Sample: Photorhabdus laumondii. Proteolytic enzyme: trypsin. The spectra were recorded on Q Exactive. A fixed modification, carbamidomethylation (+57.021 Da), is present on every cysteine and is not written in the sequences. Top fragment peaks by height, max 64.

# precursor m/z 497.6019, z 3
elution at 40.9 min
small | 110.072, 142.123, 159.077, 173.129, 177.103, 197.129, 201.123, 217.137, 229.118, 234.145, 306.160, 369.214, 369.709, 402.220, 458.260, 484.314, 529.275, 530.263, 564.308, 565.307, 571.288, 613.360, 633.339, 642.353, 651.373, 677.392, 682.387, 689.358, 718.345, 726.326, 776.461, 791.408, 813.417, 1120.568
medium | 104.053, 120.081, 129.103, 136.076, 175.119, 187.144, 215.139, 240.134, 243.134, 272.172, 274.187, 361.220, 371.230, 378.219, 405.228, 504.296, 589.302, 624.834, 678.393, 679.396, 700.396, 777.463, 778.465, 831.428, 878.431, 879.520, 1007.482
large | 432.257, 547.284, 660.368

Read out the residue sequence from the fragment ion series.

Precursor m/z 497.6019, charge 3+, neutral mass 1489.784 Da.

y ions: C-terminus first, starting mass water plus a proton (19.018):
y1 175.119: +156.101 = R
y2 274.187: +99.068 = V
y3 361.220: +87.033 = S
y4 432.257: +71.037 = A
y5 547.284: +115.027 = D
y6 660.368: +113.084 = L/I
y7 791.408: +131.040 = M
y9 1007.482: +216.074 = perhaps D + T, or E + S (order unknown)
y10 1120.568: +113.086 = L/I
What is left from the last y ion to MH+: 370.22 = a gap, left open

b fragments, read from the N-terminus, starting with one proton (1.007):
b2 243.134: +242.127 = perhaps E + L/I, or K + N (order unknown)
b3 371.230: +128.096 = K
b4 484.314: +113.084 = L/I
b5 613.360: +129.046 = E
b7 831.428: +218.068 = perhaps A + M(+15.99), or M + S (order unknown)

Given the precursor mass, the b ion at 613.360 and the y ion at 791.408 break bonds that are 87.03 apart: S

Combined: <gap 242.127>KLESMLDASVR. These steps give only the mass of each gap. L is written for L/I.

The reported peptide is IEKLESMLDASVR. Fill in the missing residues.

Gap 242.127 -> IE (242.127)
Total: 1489.781 Da calculated, 1489.784 Da from the precursor.

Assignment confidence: firm, 99%
Identified fragments:
175.119 → y1
274.187 → y2
361.220 → y3
432.257 → y4
547.284 → y5
660.368 → y6
791.408 → y7
1007.482 → y9
1120.568 → y10
624.834 → y11++
689.358 → y12++
243.134 → b2
371.230 → b3
484.314 → b4
613.360 → b5
831.428 → b7
529.275 → y5-H2O
642.353 → y6-H2O
234.145 → b4-NH3++
813.417 → b7-H2O
215.139 → a2
159.077 → AS internal
201.123 → LD-CO internal
229.118 → LD internal
458.260 → KLES internal
104.053 → immonium M